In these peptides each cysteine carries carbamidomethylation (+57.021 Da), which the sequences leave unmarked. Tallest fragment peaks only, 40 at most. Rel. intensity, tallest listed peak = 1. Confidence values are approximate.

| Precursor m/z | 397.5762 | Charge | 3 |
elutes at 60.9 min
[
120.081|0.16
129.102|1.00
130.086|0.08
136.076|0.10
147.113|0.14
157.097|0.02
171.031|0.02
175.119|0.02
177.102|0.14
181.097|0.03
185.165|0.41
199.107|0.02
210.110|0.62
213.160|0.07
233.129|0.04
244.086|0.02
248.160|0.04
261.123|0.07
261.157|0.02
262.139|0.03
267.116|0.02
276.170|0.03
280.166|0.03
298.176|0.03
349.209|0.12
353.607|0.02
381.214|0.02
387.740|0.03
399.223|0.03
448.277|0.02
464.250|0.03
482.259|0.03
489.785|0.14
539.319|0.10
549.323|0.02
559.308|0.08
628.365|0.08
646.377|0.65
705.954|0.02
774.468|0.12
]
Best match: IVGFKPTVTTK
Certainty: 99%
Modifications: none
Monoisotopic mass: 1189.7071 Da
Error: -0.2 ppm
Backbone bonds with an ion: 9 of 10
Protein match: Elongation factor Tu (tuf, B9L7I8)
Protein positions: 250-260
Precursor neutral mass: 1189.707 Da
Order taken from the database: G3-F4
Assignments:
[
120.081|0.16 = immonium F
129.102|1.00 = y1-H2O
130.086|0.08 = y1-NH3
136.076|0.10 = ?
147.113|0.14 = y1
157.097|0.02 = internal VG
171.031|0.02 = ?
175.119|0.02 = ?
177.102|0.14 = ?
181.097|0.03 = internal PT-H2O
185.165|0.41 = a2
199.107|0.02 = internal PT
210.110|0.62 = ?
213.160|0.07 = b2
233.129|0.04 = ?
244.086|0.02 = ?
248.160|0.04 = y2
261.123|0.07 = ?
261.157|0.02 = ?
262.139|0.03 = ?
267.116|0.02 = ?
276.170|0.03 = internal FK
280.166|0.03 = internal PTV-H2O
298.176|0.03 = internal PTV
349.209|0.12 = y3
353.607|0.02 = ?
381.214|0.02 = ?
387.740|0.03 = y7++
399.223|0.03 = internal PTVT
448.277|0.02 = y4
464.250|0.03 = ?
482.259|0.03 = ?
489.785|0.14 = y9++
539.319|0.10 = y10++
549.323|0.02 = y5
559.308|0.08 = ?
628.365|0.08 = y6-H2O
646.377|0.65 = y6
705.954|0.02 = ?
774.468|0.12 = y7
]

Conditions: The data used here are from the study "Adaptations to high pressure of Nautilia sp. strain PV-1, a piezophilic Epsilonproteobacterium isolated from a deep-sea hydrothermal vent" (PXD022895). Sample species: Nautilia sp. PV-1. The sample: strain: PV-1; material: cells; genome: NZ_CP026530. Enzyme used for proteolysis: trypsin. Analysis was carried out on Q Exactive HF.